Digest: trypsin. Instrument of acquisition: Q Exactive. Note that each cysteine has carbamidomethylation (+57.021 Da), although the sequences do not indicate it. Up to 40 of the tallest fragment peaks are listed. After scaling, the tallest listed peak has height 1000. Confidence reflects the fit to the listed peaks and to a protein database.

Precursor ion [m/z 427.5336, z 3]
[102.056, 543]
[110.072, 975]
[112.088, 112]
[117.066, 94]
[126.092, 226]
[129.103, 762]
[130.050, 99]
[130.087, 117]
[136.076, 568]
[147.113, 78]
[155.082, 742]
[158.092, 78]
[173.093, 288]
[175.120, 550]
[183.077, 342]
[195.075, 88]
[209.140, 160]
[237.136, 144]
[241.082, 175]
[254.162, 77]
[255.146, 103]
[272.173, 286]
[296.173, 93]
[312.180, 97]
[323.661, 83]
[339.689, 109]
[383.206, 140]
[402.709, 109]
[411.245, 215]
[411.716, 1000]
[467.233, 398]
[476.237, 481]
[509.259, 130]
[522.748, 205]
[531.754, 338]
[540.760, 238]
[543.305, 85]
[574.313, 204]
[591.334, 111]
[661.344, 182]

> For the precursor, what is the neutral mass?
A neutral mass of 1279.579 Da follows from (m/z − 1.00728) × 3.

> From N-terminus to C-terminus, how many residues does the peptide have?
Residues: 11.

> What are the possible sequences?
EAEEGSSYRPR
Conf.: 0.99

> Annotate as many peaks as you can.
102.056 a1 | 112.088 immonium R-NH3 | 136.076 immonium Y | 158.092 y1-NH3 | 173.093 a2 | 175.120 y1 | 183.077 b2-H2O | 254.162 y2-H2O | 255.146 y2-NH3 | 272.173 y2 | 296.173 y4²⁺ | 339.689 y5²⁺ | 383.206 y6²⁺ | 402.709 y7-H2O²⁺ | 411.245 y3-NH3 | 411.716 y7²⁺ | 467.233 y8-H2O²⁺ | 476.237 y8²⁺ | 531.754 y9-H2O²⁺ | 540.760 y9²⁺ | 574.313 y4-NH3 | 591.334 y4 | 661.344 y5-NH3

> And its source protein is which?
RRM domain-containing protein (NCU00707, Q7SET9), residues 254 to 264.

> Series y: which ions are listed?
y1, y2, y4, y5, y6, y7, y8 and y9.

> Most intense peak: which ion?
The peak at m/z 411.716 is y7²⁺: the last 7 residues (GSSYRPR), charge 2+.